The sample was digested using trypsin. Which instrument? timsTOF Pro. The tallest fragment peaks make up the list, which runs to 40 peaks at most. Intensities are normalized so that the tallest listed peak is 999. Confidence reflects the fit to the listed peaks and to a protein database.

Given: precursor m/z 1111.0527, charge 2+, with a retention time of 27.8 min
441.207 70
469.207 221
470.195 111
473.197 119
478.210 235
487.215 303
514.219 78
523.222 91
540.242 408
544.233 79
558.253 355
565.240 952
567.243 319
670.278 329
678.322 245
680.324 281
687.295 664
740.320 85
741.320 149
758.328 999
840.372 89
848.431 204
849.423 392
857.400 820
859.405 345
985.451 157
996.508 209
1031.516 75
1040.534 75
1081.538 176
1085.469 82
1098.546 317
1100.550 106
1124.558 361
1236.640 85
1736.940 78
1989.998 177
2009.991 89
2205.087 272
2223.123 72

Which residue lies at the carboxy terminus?
Lysine (K)

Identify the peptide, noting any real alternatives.
[+42.0106]-TANGTAEAVQIQFGLISC[+57.0215]GNK (99%)

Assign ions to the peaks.
469.207 (b5-H2O) | 478.210 (y4) | 487.215 (b5) | 540.242 (b6-H2O) | 558.253 (b6) | 565.240 (y5) | 678.322 (y6) | 687.295 (b7) | 740.320 (b8-H2O) | 758.328 (b8) | 840.372 (b9-NH3) | 848.431 (y8) | 857.400 (b9) | 985.451 (b10) | 1098.546 (b11) | 1236.640 (y11)

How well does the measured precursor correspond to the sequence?
m/z (calc) = 1111.0495; error = +2.9 ppm.

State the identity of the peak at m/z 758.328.
The ion b8 gives the peak at m/z 758.328; it corresponds to the first 8 residues (TANGTAEA), charge 1+.